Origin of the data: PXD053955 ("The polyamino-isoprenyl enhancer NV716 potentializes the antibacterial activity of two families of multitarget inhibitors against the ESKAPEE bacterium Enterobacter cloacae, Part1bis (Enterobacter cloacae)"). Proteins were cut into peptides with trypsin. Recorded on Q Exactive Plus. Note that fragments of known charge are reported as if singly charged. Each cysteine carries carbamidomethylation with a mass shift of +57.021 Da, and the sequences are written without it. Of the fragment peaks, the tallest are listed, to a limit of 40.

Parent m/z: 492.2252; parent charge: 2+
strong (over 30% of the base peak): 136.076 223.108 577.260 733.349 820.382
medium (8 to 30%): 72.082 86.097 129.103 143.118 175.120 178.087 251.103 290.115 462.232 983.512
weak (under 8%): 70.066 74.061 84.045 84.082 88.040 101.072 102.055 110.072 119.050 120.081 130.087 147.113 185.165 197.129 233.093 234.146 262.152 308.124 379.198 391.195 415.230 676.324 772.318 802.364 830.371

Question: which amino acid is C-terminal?
Arginine, i.e. R.

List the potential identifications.
YSGVDATDR
Match probability: 0.99

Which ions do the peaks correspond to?
* 136.076 = imm(Y)
* 733.349 = y7
* 820.382 = y8
* 577.260 = y5
* 223.108 = a2
* 175.120 = y1
* 462.232 = y4
* 251.103 = b2
* 72.082 = imm(V)
* 290.115 = b3-H2O
* 676.324 = y6
* 308.124 = b3
* 74.061 = imm(T)
* 802.364 = y8-H2O
* 233.093 = b2-H2O
* 88.040 = imm(D)
* 391.195 = y3

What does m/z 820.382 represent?
The peak at m/z 820.382 is y8: the last 8 residues (SGVDATDR), charge 1+.

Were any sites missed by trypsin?
Zero.

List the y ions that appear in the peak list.
y1, y3, y4, y5, y6, y7 and y8.